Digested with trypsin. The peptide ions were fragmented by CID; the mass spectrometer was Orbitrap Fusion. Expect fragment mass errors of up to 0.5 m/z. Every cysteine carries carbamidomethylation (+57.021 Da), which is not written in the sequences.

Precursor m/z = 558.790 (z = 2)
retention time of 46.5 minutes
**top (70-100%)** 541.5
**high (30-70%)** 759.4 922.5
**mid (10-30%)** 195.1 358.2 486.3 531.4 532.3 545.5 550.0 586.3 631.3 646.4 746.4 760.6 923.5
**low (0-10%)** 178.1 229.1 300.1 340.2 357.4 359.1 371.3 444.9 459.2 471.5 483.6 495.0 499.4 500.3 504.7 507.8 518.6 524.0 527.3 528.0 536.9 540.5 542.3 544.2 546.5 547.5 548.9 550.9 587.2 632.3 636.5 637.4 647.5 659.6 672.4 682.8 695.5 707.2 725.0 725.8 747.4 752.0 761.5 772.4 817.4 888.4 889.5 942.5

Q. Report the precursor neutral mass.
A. (m/z − 1.00728) × 2 = 1115.565 Da.

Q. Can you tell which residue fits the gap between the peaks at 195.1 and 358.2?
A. The gap amounts to 163.1; the matching residue is tyrosine (Y) at residue mass 163.1.

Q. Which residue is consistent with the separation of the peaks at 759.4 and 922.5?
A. The match is tyrosine (Y): gap 163.1, residue mass 163.1.

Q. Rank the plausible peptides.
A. GHYLDWAVR
Confidence in the match: confident

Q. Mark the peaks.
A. 922.5 -> y7, 759.4 -> y6, 531.4 -> y4, 550.0 -> p-H2O^2, 358.2 -> b3, 923.5 -> y7 13C, 195.1 -> b2, 760.6 -> y6 13C, 646.4 -> y5, 586.3 -> b5, 647.5 -> y5 13C, 942.5 -> b8, 359.1 -> b3 13C, 340.2 -> b3-H2O, 587.2 -> b5 13C, 772.4 -> b6